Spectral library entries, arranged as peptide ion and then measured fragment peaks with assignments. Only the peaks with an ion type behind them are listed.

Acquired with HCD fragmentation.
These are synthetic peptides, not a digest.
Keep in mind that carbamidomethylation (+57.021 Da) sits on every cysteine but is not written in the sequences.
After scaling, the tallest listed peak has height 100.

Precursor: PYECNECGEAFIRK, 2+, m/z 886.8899
129.102 3 y1-H2O
133.043 6 C(cam) immonium
136.076 23 Y immonium
147.112 3 y1
233.128 100 a2
244.095 3 internal-NE
261.123 41 b2
265.118 8 internal-YE-CO
272.070 4 internal-EC-H2O
275.082 7 internal-CN
286.188 6 y2-NH3
290.081 6 internal-EC
293.113 7 internal-YE
303.214 11 y2
347.103 5 internal-ECG
390.167 19 b3
399.273 4 y3-NH3
404.120 9 internal-ECN
416.298 6 y3
418.142 3 internal-CGEA
453.145 4 internal-YEC
522.205 4 a4
546.339 3 y4-NH3
550.197 8 b4
563.368 10 y4
617.379 5 y5-NH3
634.403 22 y5
756.826 3 y12++
763.451 4 y6
820.466 22 y7
980.496 30 y8
1091.527 6 y9-H2O
1109.539 17 y9
1223.582 24 y10
1383.612 24 y11
1495.620 8 y12-NH3
1512.657 22 y12
1675.714 8 y13
Posterior probability: 0.99